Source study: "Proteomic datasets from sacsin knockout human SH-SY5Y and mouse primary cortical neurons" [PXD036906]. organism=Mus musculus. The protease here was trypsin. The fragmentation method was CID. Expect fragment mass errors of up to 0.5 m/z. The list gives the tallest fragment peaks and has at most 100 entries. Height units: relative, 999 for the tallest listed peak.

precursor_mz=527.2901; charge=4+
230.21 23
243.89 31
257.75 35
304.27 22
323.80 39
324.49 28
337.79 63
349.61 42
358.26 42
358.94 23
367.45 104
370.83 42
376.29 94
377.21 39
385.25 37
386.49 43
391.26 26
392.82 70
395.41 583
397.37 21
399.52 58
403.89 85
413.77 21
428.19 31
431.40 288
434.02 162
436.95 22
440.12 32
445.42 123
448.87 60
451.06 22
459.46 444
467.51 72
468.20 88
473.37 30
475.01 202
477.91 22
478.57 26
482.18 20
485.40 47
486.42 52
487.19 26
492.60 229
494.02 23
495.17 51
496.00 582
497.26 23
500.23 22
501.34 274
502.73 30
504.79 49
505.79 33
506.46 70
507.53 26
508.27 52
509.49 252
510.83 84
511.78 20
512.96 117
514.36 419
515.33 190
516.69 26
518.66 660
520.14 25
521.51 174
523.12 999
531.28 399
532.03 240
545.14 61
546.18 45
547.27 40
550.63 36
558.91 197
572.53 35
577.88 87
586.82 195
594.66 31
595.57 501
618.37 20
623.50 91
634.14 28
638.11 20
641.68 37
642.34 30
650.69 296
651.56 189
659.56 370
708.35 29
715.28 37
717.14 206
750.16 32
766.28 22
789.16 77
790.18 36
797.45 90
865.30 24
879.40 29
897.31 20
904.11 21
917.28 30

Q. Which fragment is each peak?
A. 376.29 y1 +K(tmt), 367.45 y2++ +K(tmt), 431.40 y3++ +Q, 496.00 y4++ +E, 531.28 y5++ +A, 595.57 y6++ +Q, 659.56 y7++ +Q, 717.14 y8++ +D, 514.36 b2 +(tmt)-FH, 395.41 b4++ +C(cam)D, 459.46 b5++ +Q, 558.91 b7++ +QA, 623.50 b8++ +E, 515.33 b2 M+1

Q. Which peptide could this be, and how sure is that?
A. (tmt)-FHC(cam)DQQAEQK(tmt)K(tmt) [0.99]

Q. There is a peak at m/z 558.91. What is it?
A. At m/z 558.91 the ion is b7++, which denotes the first 7 residues (FHCDQQA), charge 2+.

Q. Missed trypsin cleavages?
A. 1 in total, after K10.

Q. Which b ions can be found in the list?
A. b2, b4, b5, b7 and b8.

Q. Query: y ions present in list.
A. y1, y2, y3, y4, y5, y6, y7 and y8.